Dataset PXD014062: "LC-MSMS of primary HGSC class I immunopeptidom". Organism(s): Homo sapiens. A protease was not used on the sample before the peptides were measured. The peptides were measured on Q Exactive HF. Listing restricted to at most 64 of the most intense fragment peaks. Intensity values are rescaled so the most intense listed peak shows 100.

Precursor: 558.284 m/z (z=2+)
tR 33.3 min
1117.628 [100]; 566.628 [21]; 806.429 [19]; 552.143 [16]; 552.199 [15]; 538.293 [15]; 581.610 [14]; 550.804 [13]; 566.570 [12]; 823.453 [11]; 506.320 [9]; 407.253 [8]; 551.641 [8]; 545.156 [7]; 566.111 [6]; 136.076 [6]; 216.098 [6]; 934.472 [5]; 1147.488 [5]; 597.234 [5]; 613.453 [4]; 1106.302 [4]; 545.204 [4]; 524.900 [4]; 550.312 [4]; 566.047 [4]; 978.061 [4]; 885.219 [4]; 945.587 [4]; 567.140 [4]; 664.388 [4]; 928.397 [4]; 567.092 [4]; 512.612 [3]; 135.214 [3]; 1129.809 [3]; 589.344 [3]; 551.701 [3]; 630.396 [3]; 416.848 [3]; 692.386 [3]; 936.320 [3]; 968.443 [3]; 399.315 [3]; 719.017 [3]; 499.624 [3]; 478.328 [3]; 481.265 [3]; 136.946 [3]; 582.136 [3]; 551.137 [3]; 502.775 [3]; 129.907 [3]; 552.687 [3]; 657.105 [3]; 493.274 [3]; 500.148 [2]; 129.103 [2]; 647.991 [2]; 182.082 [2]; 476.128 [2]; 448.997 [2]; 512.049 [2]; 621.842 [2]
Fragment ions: b(7) (806.429), b(4) (506.320), b(3) (407.253), imm. Y (136.076), a(6) (664.388), b(6) (692.386), a(4) (478.328), y(1) (182.082)
Assignment: RLHVGENQY (confidence 0.90)
Mods: none; Calculated mass: 1114.5520 Da; Intensity explained: 12%; Protein's organism: Homo sapiens